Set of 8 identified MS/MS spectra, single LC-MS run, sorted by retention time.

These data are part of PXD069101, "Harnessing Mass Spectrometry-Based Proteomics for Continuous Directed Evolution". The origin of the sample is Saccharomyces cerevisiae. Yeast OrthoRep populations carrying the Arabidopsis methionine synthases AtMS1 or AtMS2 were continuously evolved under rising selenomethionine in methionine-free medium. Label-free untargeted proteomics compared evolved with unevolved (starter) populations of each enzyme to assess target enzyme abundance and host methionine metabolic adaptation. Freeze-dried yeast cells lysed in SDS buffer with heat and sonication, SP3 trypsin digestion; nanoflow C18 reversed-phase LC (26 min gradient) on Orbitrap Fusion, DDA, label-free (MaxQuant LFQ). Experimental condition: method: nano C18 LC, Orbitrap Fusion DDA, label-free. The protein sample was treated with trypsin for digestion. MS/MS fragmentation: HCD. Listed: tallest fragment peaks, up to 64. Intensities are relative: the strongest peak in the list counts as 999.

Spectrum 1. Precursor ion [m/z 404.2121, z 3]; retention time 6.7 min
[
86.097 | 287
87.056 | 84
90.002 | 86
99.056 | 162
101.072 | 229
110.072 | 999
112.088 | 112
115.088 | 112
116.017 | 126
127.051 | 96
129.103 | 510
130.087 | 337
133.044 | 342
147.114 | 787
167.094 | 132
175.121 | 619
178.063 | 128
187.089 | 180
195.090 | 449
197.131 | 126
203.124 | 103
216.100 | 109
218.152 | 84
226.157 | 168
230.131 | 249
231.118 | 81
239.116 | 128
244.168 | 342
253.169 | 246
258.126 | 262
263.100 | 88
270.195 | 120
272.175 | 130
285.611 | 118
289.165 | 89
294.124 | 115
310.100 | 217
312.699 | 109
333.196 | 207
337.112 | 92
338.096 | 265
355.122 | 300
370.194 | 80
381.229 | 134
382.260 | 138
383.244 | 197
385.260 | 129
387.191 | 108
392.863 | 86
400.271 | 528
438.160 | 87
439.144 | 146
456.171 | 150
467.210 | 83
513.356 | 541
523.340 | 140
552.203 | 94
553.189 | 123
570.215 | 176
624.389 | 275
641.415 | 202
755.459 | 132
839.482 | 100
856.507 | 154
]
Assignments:
86.097  imm. L/I
87.056  imm. N
101.072  imm. Q
110.072  imm. H
112.088  imm. R-NH3
129.103  y1-H2O
130.087  y1-NH3
133.044  a1
147.114  y1
167.094  int GH-CO
178.063  b3++
195.090  int GH
216.100  int TN
226.157  y2-H2O
239.116  int HT
244.168  y2
270.195  int LR
285.611  b5++
312.699  y5-NH3++
337.112  b3-H2O
355.122  b3
382.260  y3-H2O
383.244  y3-NH3
400.271  y3
438.160  b4-H2O
456.171  b4
513.356  y4
552.203  b5-H2O
553.189  b5-NH3
570.215  b5
624.389  y5-NH3
641.415  y5
755.459  y6
839.482  y7-NH3
856.507  y7
Match: C[Carbamidomethyl]GHTNQLRPK [confident, 99%]
Elemental formula: C49H83N19O15S; Error: +8.9 ppm; Matched intensity: 66%; Cleavages seen: 7 of 9; Source protein: Ubiquitin-ribosomal protein eL40A fusion protein (RPL40A, P0CH08); Residues: 115-124; Residues whose order the peaks leave open: C1-H3

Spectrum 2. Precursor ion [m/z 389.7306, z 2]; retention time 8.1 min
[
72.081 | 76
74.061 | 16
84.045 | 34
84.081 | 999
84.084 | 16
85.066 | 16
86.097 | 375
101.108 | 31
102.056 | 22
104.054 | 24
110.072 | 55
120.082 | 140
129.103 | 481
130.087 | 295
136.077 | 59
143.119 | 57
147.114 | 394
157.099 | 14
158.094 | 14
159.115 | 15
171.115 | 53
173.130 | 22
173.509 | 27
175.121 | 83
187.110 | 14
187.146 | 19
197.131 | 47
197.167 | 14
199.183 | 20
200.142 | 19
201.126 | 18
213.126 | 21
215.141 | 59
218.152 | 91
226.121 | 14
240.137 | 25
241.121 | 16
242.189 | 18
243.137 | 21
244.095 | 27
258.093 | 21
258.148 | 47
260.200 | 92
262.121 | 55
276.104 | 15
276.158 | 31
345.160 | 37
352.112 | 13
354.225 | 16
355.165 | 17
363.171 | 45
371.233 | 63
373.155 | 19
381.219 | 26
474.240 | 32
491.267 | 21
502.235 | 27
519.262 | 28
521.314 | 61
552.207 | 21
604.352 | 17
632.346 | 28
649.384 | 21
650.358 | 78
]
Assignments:
84.045  imm. E-H2O
84.081  imm. K-NH3
86.097  imm. L/I
101.108  a1
102.056  imm. E
120.082  imm. F
129.103  y1-H2O
130.087  y1-NH3
147.114  y1
240.137  b2-H2O
241.121  b2-NH3
242.189  y2-H2O
244.095  int EGG
258.148  b2
260.200  y2
262.121  int GGF
355.165  b4-NH3
381.219  prec-NH3++
491.267  a5
502.235  b5-NH3
519.262  b5
521.314  y5
604.352  a6
632.346  b6
650.358  y6
Match: KEGGFLK [confident, 98%]
Elemental formula: C36H59N9O10; Error: +10.5 ppm; Matched intensity: 73%; Cleavages seen: 4 of 6; Source protein: Protein ZEO1 (ZEO1, Q08245); Residues: 96-102; Residues whose order the peaks leave open: G3-F5

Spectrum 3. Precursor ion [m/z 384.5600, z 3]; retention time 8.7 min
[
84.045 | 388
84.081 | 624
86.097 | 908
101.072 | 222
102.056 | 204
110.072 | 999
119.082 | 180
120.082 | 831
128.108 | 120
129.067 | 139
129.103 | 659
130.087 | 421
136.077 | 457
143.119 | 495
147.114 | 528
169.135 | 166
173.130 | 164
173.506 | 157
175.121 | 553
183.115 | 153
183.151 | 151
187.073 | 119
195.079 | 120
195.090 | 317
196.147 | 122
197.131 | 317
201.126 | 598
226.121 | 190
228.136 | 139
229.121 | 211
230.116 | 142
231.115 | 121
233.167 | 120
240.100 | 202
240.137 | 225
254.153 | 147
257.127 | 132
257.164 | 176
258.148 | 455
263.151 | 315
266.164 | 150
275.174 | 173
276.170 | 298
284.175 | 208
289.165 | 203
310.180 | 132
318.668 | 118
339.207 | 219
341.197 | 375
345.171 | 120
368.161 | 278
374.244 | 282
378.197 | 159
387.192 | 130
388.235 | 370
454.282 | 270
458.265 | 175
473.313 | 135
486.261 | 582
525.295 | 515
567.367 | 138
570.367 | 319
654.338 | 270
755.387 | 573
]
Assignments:
84.045  imm. Q-NH3
84.081  imm. K-NH3
86.097  imm. L/I
101.072  imm. Q
110.072  imm. H
129.103  y1-H2O
130.087  y1-NH3
147.114  y1
173.130  a2
183.115  b2-H2O
201.126  b2
266.164  y2-H2O
284.175  y2
341.197  y3
454.282  y4
567.367  y5
Match: VTQQQLIGHK [confident, 99%]
Elemental formula: C50H86N16O15; Error: +10.7 ppm; Matched intensity: 36%; Cleavages seen: 6 of 9; Source protein: Ribosome biogenesis protein YTM1 (YTM1, Q12024); Residues: 366-375; Residues whose order the peaks leave open: V1-T2
Likely also present: VEGITEHVNR (3+, m/z 385.21): y1 175.121, b2 229.121, y2 289.165, y3 388.235, y4 525.295, y5 654.338, y6 755.387

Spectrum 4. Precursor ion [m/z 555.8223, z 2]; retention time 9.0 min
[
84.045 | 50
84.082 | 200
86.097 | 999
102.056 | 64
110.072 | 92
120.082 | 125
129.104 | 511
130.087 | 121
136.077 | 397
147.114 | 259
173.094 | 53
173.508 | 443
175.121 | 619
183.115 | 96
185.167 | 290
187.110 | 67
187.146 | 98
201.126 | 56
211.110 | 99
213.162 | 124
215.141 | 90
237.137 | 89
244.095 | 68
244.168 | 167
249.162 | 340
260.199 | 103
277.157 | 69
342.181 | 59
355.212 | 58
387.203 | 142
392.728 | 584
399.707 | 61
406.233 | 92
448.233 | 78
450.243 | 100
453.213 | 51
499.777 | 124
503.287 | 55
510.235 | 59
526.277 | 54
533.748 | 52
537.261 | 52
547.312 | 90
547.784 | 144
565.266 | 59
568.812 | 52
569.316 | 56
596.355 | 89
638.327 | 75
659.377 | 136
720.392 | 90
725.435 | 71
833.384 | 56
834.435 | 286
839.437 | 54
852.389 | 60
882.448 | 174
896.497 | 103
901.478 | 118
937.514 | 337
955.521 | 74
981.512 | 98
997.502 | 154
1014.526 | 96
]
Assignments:
84.045  imm. Q-NH3
84.082  imm. K-NH3
86.097  imm. L/I
110.072  imm. H
129.104  y1-H2O
130.087  y1-NH3
147.114  y1
187.146  a2
201.126  y2-NH3
215.141  b2
355.212  y3
547.312  prec-NH3++
596.355  y5
896.497  y8
Match: LTSNVLQHAK [fairly confident, 90%]
Elemental formula: C48H83N15O15; Error: +9.7 ppm; Matched intensity: 29%; Cleavages seen: 4 of 9; Source protein: D-3-phosphoglycerate dehydrogenase 1 (SER3, P40054); Residues: 112-121; Residues whose order the peaks leave open: L1-T2, S3-V5, L6-Q7, H8-A9

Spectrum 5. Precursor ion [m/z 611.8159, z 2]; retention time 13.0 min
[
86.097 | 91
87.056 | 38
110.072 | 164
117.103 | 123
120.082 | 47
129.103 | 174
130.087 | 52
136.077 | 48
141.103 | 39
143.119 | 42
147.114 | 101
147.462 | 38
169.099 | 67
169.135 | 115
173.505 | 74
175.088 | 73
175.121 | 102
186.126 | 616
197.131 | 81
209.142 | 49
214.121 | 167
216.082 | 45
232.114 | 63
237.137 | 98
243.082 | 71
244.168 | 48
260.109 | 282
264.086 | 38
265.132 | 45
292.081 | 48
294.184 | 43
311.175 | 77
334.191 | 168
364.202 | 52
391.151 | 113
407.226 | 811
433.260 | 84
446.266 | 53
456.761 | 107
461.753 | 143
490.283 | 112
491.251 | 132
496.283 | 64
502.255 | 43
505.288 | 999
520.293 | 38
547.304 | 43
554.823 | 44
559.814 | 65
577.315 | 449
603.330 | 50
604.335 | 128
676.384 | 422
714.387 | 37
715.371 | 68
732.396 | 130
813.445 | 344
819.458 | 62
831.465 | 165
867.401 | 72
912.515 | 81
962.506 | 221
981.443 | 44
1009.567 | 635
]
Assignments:
86.097  imm. L/I
87.056  imm. N
120.082  imm. F
129.103  y1-H2O
130.087  y1-NH3
147.114  y1
294.184  y2
867.401  y7
981.443  y8
Match: KLNPMESEFK [fairly confident, 90%]
Elemental formula: C54H87N13O17S; Error: +8.9 ppm; Matched intensity: 7%; Cleavages seen: 4 of 9; Source protein: Amidophosphoribosyltransferase (ADE4, P04046); Residues: 356-365; Residues whose order the peaks leave open: K1-L2, P4-E8

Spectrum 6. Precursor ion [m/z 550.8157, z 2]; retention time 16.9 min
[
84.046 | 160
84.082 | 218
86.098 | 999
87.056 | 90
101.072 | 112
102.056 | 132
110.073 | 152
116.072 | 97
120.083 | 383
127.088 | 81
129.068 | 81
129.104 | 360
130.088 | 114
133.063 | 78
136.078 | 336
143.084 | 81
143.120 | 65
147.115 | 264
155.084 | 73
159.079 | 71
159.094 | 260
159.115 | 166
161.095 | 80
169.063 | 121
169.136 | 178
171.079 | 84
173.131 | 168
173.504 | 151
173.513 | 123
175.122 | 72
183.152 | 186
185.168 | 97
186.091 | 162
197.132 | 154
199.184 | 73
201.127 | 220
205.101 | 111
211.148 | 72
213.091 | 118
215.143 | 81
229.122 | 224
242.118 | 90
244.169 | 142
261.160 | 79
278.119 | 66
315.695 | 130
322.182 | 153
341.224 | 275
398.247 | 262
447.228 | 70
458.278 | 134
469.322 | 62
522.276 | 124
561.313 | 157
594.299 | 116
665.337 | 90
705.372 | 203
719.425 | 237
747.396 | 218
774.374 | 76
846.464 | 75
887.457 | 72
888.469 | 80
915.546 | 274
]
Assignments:
84.046  imm. Q-NH3
84.082  imm. K-NH3
86.098  imm. L/I
101.072  imm. Q
129.104  y1-H2O
130.088  y1-NH3
147.115  y1
169.063  b2-NH3
186.091  b2
458.278  y9++
719.425  y7
915.546  y9
Match: GQPVAVLSAMK [fairly confident, 90%]
Elemental formula: C48H85N13O14S; Error: +9.9 ppm; Matched intensity: 31%; Cleavages seen: 3 of 10; Source protein: Pyruvate carboxylase 1 (PYC1, P11154); Residues: 1125-1135; Residues whose order the peaks leave open: G1-Q2, P3-V4, A5-M10

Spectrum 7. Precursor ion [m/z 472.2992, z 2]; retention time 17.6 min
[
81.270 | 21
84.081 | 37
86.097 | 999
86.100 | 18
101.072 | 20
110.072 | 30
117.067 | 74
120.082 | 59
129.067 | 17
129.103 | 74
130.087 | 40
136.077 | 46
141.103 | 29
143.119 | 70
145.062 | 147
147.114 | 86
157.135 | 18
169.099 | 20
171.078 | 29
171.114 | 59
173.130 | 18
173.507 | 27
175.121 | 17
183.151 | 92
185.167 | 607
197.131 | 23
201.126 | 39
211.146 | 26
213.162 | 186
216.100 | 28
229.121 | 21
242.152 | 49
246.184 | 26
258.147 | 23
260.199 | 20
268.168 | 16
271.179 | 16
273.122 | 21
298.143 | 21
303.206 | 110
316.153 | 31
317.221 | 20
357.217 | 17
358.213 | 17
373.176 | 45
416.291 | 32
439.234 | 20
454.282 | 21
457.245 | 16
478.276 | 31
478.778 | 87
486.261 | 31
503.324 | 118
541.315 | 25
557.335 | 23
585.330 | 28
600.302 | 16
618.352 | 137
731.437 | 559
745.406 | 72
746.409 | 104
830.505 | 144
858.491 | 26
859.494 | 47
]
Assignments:
84.081  imm. K-NH3
86.097  imm. L/I
129.103  y1-H2O
130.087  y1-NH3
143.119  int LG-CO
147.114  y1
171.114  int LG
173.130  int SL-CO
185.167  a2
201.126  int SL
213.162  b2
229.121  int LD
246.184  y2
258.147  int SLG
298.143  int LDS-H2O
303.206  y3
316.153  int LDS
357.217  y7-H2O++
373.176  int DSLG
416.291  y4
503.324  y5
618.352  y6
731.437  y7
830.505  y8
Match: IVLDSLGVK [confident, 99%]
Elemental formula: C43H78N10O13; Error: +9.4 ppm; Matched intensity: 71%; Cleavages seen: 8 of 8; Source protein: Homoserine O-acetyltransferase (MET2, P08465); Residues: 145-153; Residues whose order the peaks leave open: none
Likely also present: SGAGLAPLGFSHGLK (3+, m/z 471.27): b2 145.062, b3 216.100, y2 260.199, b4 273.122, y3 317.221, y4 454.282, b6 457.245, y5 541.315, y7 745.406, y8 858.491

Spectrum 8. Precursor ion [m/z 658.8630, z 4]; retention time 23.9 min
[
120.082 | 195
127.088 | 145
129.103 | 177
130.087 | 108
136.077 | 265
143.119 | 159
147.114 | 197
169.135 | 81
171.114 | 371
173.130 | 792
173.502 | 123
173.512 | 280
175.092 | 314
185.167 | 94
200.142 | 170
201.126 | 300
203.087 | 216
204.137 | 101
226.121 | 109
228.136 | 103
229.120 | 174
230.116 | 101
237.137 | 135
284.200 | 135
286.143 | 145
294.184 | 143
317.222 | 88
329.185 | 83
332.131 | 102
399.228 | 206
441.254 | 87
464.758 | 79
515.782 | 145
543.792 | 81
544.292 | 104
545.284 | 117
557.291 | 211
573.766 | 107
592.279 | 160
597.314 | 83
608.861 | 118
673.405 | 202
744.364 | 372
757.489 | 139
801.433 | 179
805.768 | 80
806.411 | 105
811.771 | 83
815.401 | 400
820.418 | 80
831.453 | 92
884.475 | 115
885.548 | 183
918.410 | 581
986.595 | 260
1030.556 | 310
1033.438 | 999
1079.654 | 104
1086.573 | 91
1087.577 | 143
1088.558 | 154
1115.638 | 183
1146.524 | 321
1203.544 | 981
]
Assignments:
120.082  imm. F
129.103  y1-H2O
130.087  y1-NH3
136.077  imm. Y
147.114  y1
173.130  a2
201.126  b2
294.184  y2
329.185  b3
441.254  y3
515.782  y8++
597.314  y9++
801.433  y13++
820.418  y6
1030.556  y8
Match: TVQVQHPQLPPITYPIHNQFFK [fairly confident, 90%]
Elemental formula: C125H186N32O31; Error: +10.1 ppm; Matched intensity: 24%; Cleavages seen: 9 of 21; Source protein: Putative zinc metalloproteinase YIL108W (YIL108W, P40483); Residues: 37-58; Residues whose order the peaks leave open: T1-V2, V4-L9, P10-T13, P15-I16, H17-Q19